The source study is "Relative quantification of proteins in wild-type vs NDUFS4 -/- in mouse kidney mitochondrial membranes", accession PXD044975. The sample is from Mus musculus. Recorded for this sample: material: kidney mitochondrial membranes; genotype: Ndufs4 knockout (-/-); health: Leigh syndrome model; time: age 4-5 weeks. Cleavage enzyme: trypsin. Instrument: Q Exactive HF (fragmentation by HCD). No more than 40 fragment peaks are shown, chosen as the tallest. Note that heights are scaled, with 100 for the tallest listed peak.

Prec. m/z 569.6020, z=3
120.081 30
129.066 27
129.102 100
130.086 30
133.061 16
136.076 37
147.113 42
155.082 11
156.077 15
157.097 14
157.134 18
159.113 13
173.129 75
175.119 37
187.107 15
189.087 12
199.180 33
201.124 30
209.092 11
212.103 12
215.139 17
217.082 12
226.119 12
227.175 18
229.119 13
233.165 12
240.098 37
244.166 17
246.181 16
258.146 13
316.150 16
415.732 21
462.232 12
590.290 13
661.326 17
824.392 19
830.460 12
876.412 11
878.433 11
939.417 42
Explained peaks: 129.102 is y1-H2O, 130.086 is y1-NH3, 147.113 is y1, 173.129 is y3^2, 240.098 is b2-H2O, 246.181 is y2, 258.146 is int(TGV), 878.433 is y8
Ranked matches:
1. EQAENKEEDMTGVVK	fairly high
Mods: none
Precursor mass error: +0.8 ppm
Bond coverage: 4 of 14
Protein match: Solute carrier family 12 member 1 (Slc12a1, P55014)
Taxon: Mus musculus
Precursor neutral mass: 1705.784 Da
Specificity: one end was not made by the enzyme
Order taken from the database: E1-E7, E8-G12